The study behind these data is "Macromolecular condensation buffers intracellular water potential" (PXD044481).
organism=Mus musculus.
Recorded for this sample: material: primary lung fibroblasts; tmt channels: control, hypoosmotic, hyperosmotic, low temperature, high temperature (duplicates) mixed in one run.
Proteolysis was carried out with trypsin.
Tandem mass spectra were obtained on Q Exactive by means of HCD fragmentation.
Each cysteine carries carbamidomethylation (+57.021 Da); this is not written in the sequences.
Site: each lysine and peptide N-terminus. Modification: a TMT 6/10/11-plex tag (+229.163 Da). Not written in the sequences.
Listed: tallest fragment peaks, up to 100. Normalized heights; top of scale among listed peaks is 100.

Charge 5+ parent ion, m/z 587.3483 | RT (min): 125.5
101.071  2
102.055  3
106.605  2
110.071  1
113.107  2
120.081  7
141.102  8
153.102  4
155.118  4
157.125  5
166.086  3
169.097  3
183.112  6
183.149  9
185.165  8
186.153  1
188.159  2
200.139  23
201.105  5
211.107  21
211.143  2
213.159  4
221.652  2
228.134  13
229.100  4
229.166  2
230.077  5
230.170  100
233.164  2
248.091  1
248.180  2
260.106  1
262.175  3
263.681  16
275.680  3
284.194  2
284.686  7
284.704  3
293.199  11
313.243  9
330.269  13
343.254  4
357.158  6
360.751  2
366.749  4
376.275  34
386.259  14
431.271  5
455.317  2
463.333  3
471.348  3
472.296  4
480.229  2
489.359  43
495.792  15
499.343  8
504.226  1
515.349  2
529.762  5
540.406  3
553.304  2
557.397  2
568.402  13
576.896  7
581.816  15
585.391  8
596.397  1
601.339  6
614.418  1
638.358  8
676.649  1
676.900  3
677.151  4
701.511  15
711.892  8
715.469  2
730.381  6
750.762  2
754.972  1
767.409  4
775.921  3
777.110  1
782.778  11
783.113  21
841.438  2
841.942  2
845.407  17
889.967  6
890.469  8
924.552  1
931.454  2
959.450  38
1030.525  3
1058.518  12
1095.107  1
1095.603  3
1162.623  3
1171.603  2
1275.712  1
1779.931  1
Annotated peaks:
imm Q 101.07
imm E 102.06
imm F 120.08
tag ion 230.17
y4++ 366.75
y1 376.28
y5++ 431.27
y6++ 495.79
y2-NH3 515.35
y7++ 553.30
y8++ 581.82
y3-NH3 614.42
y9++ 638.36
y10++ 711.89
y4-NH3 715.47
y11-NH3++ 767.41
y11++ 775.92
y16+++ 782.78
y16+++ M+1 783.11
y12++ 841.44
y12++ M+1 841.94
y13++ 889.97
y13++ M+1 890.47
y8 1162.62
y9 1275.71
Best match: KPIKPMQFLGDEETVRK
How sure: high
PTMs: only the fixed ones
Formula: C122[13C]16H230N28[15N]4O34S
Precursor mass error: -11.6 ppm
Intensity explained: 37%
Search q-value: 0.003
From protein: Phosphoglycerate mutase 1 (Pgam1, Q9DBJ1)
Neutral mass: 2931.705 Da
Order not fixed by the main ion series: P2-K4, T14-R16